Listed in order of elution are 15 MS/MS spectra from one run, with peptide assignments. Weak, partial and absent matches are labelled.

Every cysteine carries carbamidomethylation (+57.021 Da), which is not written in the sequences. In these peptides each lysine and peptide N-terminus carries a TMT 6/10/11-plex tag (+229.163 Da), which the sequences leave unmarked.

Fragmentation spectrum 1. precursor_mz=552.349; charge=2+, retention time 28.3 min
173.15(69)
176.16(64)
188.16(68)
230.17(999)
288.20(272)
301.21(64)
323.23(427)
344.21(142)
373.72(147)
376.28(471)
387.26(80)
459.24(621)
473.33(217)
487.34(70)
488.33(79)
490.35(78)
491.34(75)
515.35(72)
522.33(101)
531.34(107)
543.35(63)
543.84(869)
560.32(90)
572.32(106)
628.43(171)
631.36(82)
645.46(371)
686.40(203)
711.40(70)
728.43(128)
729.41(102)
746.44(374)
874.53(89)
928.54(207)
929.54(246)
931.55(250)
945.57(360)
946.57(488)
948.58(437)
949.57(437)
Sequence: VM[Oxidation]LLRAR
Estimated confidence: 0.40
Alternative assignments: none
Fragment matches: 515.35 = y4; 628.43 = y5; 543.35 = precursor-H2O++; 543.84 = precursor-NH3++; 230.17 = whole tag

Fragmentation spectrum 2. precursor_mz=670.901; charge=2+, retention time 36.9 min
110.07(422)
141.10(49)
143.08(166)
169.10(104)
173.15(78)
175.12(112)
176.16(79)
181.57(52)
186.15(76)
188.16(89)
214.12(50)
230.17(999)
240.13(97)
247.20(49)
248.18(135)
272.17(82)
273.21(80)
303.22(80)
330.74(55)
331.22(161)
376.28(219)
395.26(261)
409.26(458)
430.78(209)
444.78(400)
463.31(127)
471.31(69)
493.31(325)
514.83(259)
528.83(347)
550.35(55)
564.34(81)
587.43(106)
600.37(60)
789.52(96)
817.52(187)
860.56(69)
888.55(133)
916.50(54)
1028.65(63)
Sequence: no reliable match

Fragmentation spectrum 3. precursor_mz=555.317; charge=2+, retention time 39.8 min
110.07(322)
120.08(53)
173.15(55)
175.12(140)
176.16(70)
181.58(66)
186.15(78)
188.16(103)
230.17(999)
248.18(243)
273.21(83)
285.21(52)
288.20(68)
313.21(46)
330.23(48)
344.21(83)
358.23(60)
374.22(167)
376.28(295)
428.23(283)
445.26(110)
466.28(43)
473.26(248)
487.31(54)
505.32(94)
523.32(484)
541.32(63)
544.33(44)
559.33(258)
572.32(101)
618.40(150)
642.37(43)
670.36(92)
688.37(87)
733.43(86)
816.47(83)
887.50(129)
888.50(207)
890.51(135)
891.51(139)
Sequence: unidentified

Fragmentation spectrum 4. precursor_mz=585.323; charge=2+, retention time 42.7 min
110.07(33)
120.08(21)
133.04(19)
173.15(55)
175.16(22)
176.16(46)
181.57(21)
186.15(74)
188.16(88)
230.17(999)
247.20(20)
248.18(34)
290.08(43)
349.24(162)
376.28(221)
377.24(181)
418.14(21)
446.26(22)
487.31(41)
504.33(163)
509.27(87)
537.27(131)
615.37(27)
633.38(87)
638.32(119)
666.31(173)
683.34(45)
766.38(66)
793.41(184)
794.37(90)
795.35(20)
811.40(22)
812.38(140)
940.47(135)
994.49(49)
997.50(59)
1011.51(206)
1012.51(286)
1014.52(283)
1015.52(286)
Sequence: no reliable match

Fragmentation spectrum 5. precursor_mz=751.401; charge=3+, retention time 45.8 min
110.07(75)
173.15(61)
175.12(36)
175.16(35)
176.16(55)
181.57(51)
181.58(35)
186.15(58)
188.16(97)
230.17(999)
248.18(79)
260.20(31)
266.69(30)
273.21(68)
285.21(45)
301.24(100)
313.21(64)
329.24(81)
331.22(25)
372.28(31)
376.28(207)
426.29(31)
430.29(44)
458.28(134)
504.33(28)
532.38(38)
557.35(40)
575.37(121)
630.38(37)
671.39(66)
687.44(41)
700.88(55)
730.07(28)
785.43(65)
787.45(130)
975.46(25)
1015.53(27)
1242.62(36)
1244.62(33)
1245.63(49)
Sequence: unassigned

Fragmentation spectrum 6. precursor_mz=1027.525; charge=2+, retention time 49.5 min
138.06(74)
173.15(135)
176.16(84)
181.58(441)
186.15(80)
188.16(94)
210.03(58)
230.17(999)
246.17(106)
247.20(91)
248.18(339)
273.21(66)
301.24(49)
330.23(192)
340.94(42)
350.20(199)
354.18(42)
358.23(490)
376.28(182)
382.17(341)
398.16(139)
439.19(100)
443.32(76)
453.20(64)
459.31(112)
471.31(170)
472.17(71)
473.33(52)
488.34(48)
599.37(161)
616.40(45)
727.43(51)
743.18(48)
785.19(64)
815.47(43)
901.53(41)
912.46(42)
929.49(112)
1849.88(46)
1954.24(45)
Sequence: QLQQSDCQNSLM[Oxidation]K
Estimated confidence: 0.80
Alternative assignments: none
Fragment matches: 376.28 = y1; 358.23 = b1; 471.31 = b2; 599.37 = b3; 727.43 = b4; 929.49 = b6; 459.31 = y2-CH4SO; 901.53 = y6-CH4SO; 912.46 = b6-NH3; 330.23 = a1; 443.32 = a2; 230.17 = whole tag

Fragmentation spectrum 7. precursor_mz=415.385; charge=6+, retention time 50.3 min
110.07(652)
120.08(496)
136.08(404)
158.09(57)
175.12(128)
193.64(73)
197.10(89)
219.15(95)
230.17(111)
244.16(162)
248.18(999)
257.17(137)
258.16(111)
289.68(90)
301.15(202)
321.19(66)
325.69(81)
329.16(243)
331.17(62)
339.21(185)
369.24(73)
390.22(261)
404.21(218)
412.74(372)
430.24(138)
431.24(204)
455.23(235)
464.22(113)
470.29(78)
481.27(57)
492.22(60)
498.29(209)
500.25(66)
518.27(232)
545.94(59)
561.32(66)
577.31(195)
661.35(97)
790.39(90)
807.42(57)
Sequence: no reliable match

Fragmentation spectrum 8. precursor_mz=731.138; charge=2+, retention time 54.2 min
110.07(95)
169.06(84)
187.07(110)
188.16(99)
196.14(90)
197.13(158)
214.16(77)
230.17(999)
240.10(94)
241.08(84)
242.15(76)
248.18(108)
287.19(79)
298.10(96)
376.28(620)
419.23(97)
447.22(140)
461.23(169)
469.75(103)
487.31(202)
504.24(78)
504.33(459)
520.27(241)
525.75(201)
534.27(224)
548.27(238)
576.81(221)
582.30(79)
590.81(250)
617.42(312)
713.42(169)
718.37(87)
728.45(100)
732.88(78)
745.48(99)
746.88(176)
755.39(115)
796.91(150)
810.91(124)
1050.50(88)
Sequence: not identified

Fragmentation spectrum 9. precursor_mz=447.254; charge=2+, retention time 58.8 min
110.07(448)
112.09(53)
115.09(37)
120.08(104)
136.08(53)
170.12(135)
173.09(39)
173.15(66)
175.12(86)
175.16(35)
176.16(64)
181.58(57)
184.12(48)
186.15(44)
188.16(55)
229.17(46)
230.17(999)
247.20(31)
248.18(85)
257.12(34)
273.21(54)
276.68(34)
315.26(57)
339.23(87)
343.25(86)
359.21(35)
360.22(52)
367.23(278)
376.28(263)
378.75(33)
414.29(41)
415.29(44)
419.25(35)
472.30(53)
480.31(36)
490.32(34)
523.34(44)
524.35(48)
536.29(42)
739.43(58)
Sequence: unassigned

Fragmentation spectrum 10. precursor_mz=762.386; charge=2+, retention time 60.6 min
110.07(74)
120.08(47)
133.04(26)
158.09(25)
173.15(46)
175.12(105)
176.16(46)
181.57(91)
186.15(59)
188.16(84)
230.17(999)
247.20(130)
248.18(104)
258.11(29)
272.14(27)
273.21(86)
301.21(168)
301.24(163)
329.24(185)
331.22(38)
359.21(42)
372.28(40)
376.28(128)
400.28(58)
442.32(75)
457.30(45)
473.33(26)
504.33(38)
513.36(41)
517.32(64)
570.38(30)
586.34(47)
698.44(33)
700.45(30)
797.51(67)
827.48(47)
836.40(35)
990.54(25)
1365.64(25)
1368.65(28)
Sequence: no confident match

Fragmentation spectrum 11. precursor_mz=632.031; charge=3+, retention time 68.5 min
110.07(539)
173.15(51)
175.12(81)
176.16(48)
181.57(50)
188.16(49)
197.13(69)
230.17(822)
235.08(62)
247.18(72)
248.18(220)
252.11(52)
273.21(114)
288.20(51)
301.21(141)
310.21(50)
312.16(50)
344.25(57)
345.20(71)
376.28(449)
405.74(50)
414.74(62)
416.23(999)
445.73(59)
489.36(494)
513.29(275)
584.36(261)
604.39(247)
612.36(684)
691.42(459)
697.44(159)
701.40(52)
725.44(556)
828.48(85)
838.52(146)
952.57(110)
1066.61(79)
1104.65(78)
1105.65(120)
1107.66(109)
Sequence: none found

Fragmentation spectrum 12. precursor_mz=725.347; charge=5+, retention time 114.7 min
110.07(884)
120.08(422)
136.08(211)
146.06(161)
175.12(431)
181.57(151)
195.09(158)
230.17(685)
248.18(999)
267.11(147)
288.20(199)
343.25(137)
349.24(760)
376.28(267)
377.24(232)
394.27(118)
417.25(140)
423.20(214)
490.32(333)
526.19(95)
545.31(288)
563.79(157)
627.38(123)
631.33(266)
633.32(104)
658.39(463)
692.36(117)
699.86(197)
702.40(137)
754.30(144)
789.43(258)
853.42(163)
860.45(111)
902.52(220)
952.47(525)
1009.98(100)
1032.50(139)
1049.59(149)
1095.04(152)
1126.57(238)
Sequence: unassigned
Part of the spectrum fits: LFPDSLFPADSEHNK (3+), giving 376.28 = y1; 490.32 = b2; 627.38 = y3; 702.40 = b4; 789.43 = b5; 902.52 = b6; 1049.59 = b7; 1126.57 = y8

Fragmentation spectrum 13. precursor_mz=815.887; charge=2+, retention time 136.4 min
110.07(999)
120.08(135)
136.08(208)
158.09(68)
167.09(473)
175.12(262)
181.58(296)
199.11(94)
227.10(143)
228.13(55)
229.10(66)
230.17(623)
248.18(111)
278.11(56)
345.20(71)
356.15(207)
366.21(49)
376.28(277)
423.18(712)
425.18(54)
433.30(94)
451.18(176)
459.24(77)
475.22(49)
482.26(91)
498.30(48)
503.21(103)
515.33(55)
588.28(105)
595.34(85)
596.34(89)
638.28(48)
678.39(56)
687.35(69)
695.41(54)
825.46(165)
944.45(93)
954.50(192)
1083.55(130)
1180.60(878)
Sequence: unidentified

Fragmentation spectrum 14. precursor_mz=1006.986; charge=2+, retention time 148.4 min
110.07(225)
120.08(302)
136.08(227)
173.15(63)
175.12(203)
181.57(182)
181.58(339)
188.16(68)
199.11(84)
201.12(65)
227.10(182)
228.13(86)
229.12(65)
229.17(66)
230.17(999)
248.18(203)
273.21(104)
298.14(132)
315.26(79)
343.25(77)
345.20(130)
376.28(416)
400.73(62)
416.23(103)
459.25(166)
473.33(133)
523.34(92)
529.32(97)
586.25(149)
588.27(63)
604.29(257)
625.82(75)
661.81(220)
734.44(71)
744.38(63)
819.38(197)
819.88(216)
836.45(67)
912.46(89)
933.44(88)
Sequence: unknown

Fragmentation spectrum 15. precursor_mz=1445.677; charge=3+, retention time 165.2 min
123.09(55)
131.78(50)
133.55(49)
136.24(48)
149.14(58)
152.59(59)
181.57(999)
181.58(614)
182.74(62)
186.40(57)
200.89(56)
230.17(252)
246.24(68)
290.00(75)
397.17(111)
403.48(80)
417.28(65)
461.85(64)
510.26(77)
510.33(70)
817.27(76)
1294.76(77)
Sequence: unknown

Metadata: Organism of origin: Mus musculus. Conditions of this sample: strain: C57BL/6J background; material: hippocampus; time: postnatal day 20; extract: total proteome (phospho-enrichment flow-through), high-pH reversed-phase fraction; tmt mix: 5 control and 5 Ndr1/2 double knockout hippocampi; fraction: high-pH fraction 4. Peptides were generated by digestion with trypsin. Setup: Orbitrap Eclipse, HCD.